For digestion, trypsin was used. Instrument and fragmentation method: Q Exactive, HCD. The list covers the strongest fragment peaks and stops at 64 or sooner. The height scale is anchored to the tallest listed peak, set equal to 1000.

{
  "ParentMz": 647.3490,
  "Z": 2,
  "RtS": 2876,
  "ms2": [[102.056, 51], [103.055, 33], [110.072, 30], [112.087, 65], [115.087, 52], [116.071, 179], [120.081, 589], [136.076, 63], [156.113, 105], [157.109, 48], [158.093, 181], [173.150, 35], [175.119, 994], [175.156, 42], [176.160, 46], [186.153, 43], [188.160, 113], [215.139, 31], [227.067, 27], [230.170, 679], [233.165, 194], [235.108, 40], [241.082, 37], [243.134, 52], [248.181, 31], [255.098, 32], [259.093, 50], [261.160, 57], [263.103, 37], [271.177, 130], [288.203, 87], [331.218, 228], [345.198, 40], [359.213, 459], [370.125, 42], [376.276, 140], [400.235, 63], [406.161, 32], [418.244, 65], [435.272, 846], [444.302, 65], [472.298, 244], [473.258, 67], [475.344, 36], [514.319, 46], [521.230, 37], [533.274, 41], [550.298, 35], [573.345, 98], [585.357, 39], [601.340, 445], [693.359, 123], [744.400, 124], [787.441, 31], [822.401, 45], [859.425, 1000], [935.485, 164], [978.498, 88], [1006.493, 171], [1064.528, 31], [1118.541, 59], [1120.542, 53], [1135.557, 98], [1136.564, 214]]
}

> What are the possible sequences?
1. [+229.1629]-ELEE[+14.0157]DFIR (highly likely, 90%)

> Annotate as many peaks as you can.
  102.06 imm E
  112.09 imm R-NH3
  120.08 imm F
  157.11 y1-H2O+
  158.09 y1-NH3+
  175.12 y1+
  215.14 int. LE-CO
  230.17 whole tag
  233.17 int. FI-CO
  235.11 int. DF-CO
  241.08 int. E[+14.0157]D-H2O
  243.13 int. LE
  259.09 int. E[+14.0157]D
  261.16 int. FI
  263.10 int. DF
  271.18 y2-NH3+
  288.20 y2+
  331.22 a1+
  359.21 b1+
  406.16 int. E[+14.0157]DF
  418.24 y3-NH3+
  435.27 y3+
  444.30 a2+
  472.30 b2+
  533.27 y4-NH3+
  550.30 y4+
  573.35 a3+
  601.34 b3+
  693.36 y5+
  744.40 b4+
  822.40 y6+
  859.43 b5+
  935.49 y7+
  978.50 a6+
  1006.49 b6+

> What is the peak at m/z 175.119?
The signal at m/z 175.119 is annotated y1+: the last residue (R), charge 1+.